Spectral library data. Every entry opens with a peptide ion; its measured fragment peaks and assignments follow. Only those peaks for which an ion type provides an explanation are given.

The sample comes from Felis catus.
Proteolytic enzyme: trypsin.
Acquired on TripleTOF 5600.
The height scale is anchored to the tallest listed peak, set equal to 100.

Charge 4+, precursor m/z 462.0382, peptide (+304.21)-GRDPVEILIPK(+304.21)
305.212	24	intact tag
451.322	93	y1+
548.366	31	y2+
633.372	28	b3+
801.495	25	a5+
829.489	30	b5+
930.531	34	a6+
958.519	100	b6+
1071.606	32	b7+
Confidence: very high

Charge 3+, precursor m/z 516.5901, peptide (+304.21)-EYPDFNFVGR
136.075	67	imm(Y)
158.092	24	y1-NH3+
175.118	41	y1+
213.087	23	PD internal
215.114	9	y2-NH3+
232.143	22	y2+
331.210	26	y3+
406.259	10	a1+
434.252	100	b1+
478.275	35	y4+
569.327	10	a2+
575.304	11	y5-NH3+
592.322	20	y5+
597.327	20	b2+
739.391	38	y6+
809.399	12	b4+
854.427	13	y7+
Confidence: very high

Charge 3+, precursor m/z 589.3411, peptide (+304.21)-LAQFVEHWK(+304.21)
110.071	94	imm(H)
159.090	26	imm(W)
305.212	14	intact tag
324.143	13	HW internal
390.295	12	a1+
418.292	100	b1+
451.314	81	y1+
489.326	68	b2+
617.386	89	b3+
637.400	42	y2+
764.456	41	b4+
774.442	40	y3+
863.536	26	b5+
903.486	15	y4+
992.558	18	b6+
Confidence: very high

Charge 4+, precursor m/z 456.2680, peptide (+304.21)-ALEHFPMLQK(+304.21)
110.072	66	imm(H)
376.247	49	b1+
451.315	33	y1+
489.324	28	b2+
562.348	16	y2-NH3+
618.377	100	b3+
737.428	6	b4-H2O+
755.436	72	b4+
874.508	12	a5+
902.506	15	b5+
Confidence: very high

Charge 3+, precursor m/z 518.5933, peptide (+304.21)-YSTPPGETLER
136.075	100	imm(Y)
175.119	55	y1+
284.125	21	PGE internal
401.209	21	y7++
468.276	37	b1+
537.298	39	b2-H2O+
638.343	24	b3-H2O+
647.335	22	y5+
656.350	28	b3+
801.403	79	y7+
898.462	18	y8+
Confidence: high

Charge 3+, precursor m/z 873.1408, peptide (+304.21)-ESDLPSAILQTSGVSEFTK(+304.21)
305.212	30	intact tag
451.316	46	y1+
552.356	36	y2+
749.394	100	b4+
915.503	44	y5+
933.475	18	b6+
986.499	23	b7-H2O+
1004.529	44	b7+
1071.595	18	y7+
1158.622	18	y8+
1230.694	36	b9+
1441.785	38	b11-H2O+
1442.761	26	b11-NH3+
Confidence: very high